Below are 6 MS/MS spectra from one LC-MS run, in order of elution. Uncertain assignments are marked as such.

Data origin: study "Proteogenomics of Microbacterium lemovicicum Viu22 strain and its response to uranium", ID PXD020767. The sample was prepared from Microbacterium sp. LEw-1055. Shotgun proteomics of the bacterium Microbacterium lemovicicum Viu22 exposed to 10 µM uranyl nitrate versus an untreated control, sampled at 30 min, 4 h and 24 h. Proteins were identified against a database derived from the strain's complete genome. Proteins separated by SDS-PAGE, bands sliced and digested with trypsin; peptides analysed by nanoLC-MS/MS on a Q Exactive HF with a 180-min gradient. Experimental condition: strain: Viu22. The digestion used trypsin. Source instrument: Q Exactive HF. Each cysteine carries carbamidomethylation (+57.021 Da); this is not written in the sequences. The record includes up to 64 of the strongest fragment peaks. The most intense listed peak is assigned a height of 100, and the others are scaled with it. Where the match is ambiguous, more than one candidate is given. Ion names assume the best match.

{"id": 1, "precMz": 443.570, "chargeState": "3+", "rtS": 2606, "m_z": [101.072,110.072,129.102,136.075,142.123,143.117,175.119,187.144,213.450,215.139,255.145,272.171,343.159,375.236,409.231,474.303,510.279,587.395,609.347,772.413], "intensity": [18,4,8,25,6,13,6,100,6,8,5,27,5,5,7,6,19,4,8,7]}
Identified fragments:
  175.119 y1
  272.171 y2
  409.231 y3
  510.279 y4
  609.347 y5
  772.413 y6
  215.139 b2
  255.145 y2-NH3
  187.144 a2
  343.159 internal IND
  110.072 H immonium
  136.075 Y immonium
Shortlist:
  TIINDYVTHPR, confident, 99%
Modified residues: none | Monoisotopic mass: 1327.6884 Da | Precursor neutral mass: 1327.688 Da | Stretches of unproven order: T1-I2, I3-D5

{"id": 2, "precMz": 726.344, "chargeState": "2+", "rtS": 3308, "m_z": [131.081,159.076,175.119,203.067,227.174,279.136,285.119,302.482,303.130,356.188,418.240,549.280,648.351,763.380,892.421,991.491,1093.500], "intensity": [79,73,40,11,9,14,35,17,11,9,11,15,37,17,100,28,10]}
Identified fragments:
  175.119 y1
  418.240 y4
  549.280 y5
  648.351 y6
  763.380 y7
  892.421 y8
  991.491 y9
  159.076 b2
  303.130 b4
  285.119 b4-H2O
  131.081 a2
Shortlist:
  SASGGTVEDVMAATR, confident, 99%
Modified residues: none | Monoisotopic mass: 1450.6722 Da | Precursor neutral mass: 1450.673 Da | Stretches of unproven order: S1-A2, S3-G4, G5-T6, A12-T14

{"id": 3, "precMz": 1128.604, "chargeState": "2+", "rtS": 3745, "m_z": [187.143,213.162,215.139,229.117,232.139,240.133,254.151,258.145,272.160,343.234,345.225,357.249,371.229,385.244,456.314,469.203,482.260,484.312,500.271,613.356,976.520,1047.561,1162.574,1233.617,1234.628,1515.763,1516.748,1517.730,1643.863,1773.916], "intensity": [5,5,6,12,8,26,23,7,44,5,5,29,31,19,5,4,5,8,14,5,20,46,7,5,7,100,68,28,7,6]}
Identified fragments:
  232.139 y2
  345.225 y3
  976.520 y9
  1047.561 y10
  1162.574 y11
  1233.617 y12
  1515.763 y15
  1643.863 y16
  215.139 b2
  272.160 b3
  385.244 b4
  484.312 b5
  613.356 b6
  254.151 b3-H2O
  187.143 a2
  357.249 a4
  456.314 a5
  213.162 internal LV
  229.117 internal VE
  240.133 internal EK-H2O
  258.145 internal EK
  371.229 internal TGLV
  469.203 internal PNAAD
  1234.628 y12 isotope
Shortlist:
  ITGLVEKPNAADAPSNYAVIGR, confident, 99%
Modified residues: none | Monoisotopic mass: 2255.1910 Da | Precursor neutral mass: 2255.193 Da | Stretches of unproven order: I1-T2, P8-A10, P14-V19, G21-R22

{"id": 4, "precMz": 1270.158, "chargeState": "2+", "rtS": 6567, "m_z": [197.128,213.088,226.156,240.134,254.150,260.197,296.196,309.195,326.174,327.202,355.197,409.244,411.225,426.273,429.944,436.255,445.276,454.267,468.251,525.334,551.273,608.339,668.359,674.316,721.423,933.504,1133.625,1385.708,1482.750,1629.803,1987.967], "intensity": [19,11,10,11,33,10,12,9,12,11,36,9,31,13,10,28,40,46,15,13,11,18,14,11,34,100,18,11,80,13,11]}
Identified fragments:
  260.197 y2
  445.276 y4
  608.339 y5
  721.423 y6
  933.504 y8
  1133.625 y10
  1385.708 y12
  1482.750 y13
  355.197 b4
  454.267 b5
  668.359 b7
  240.134 b3-H2O
  436.255 b5-H2O
  327.202 a4
  426.273 a5
  197.128 internal PV
  213.088 internal PD
  254.150 internal GPV
  296.196 internal PVV
  411.225 internal PVVD
  674.316 internal PDIYNA
Shortlist:
  VTGPVVDIEFPHDSIPDIYNALK, confident, 99%
Modified residues: none | Monoisotopic mass: 2538.3006 Da | Precursor neutral mass: 2538.301 Da | Stretches of unproven order: V1-P4, V6-D7, I8-F10, H12-D13, S14-I15, P16-D17, N20-A21, L22-K23

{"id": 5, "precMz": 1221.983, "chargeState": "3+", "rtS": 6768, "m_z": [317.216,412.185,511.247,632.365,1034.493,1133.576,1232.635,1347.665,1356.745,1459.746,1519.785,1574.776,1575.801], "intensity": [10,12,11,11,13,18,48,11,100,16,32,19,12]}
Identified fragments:
  317.216 y3
  632.365 y6
  1356.745 y14
  1519.785 y15
  1034.493 b8
  1133.576 b9
  1232.635 b10
  1459.746 b12
  1574.776 b13
  511.247 internal PAGGEV
Shortlist:
  NPFRVEYQVVNLDKLSELYPAGGEVTISDLVAK, probable, 90%
Modified residues: none | Monoisotopic mass: 3662.9196 Da | Precursor neutral mass: 3662.927 Da | Stretches of unproven order: N1-Q8, N11-L12, K14-L18, P20-I27, S28-L30, V31-K33

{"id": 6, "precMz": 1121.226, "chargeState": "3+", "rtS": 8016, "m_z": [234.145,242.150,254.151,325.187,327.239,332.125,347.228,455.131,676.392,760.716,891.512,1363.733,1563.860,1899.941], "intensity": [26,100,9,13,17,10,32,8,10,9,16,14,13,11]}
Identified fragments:
  234.145 y2
  347.228 y3
  676.392 y6
  891.512 y8
  1363.733 y12
  1563.860 y14
  242.150 b3
Shortlist:
  ALGLTTEDIMAEFAGYDSIEETLSKDTILSK, possible, 60%
Precursor neutral mass: 3360.656 Da